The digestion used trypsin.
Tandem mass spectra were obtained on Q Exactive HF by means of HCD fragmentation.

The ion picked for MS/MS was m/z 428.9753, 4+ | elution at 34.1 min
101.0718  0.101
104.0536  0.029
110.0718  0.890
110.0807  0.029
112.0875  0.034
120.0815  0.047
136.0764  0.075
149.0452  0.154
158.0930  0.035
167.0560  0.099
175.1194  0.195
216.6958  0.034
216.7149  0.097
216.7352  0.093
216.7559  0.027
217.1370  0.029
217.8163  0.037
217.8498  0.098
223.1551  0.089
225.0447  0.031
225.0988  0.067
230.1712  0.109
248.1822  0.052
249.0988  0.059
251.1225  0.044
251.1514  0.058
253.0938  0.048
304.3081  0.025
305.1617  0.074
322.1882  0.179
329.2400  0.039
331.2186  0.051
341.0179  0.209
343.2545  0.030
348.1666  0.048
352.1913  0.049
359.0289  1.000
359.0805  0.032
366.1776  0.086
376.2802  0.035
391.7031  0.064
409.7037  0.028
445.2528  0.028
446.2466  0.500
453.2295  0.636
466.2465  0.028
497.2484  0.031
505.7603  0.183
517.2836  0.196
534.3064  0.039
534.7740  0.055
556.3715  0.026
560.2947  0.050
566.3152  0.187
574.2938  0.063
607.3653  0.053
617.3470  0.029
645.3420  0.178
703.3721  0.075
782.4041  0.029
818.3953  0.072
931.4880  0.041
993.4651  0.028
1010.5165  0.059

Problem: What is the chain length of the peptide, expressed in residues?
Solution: It has 12 residues.

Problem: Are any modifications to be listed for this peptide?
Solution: Yes: a TMT 6/10/11-plex tag on the N-terminus and deamidation on N2.

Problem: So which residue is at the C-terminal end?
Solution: R = arginine.

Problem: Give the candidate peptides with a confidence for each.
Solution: {"[+229.1629]-TN[+0.9840]AQHLDHIMFR": 0.99}

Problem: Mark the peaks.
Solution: y1 +R at 175.1194, y2 +F at 322.1882, y3 +M at 453.2295, y4 +I at 566.3152, y5 +H at 703.3721, y5^2+ at 352.1913, y6 +D at 818.3953, y6^2+ at 409.7037, y7 +L at 931.4880, y7^2+ at 466.2465, y8^2+ +H at 534.7740, b1 +[+229.1629]-T at 331.2186, b2 +N[+0.9840] at 446.2466, b3 +A at 517.2836, b4 +Q at 645.3420, b5 +H at 782.4041, b5^2+ at 391.7031, b7 +LD at 1010.5165, b7^2+ at 505.7603, b8^2+ +H at 574.2938, y1-17 at 158.0930, y2-17 at 305.1617, b7-17^2+ at 497.2484, a4 at 617.3470, int(HL-28) at 223.1551, int(DH-28) at 225.0988, int(HL) at 251.1514, int(DH) at 253.0938, int(HLD) at 366.1776, imm. Q at 101.0718, imm. M at 104.0536, imm. H at 110.0718, imm. R-17 at 112.0875, imm. F at 120.0815, intact tag at 230.1712

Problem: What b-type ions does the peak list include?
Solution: b1, b2, b3, b4, b5, b7 and b8.

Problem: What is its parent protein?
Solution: Phosphoacetylglucosamine mutase (Pgm3, A6I1U8), residues 30 to 41.

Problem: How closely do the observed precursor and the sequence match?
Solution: The mass error is +3.1 ppm, as the calculated m/z is 428.9740.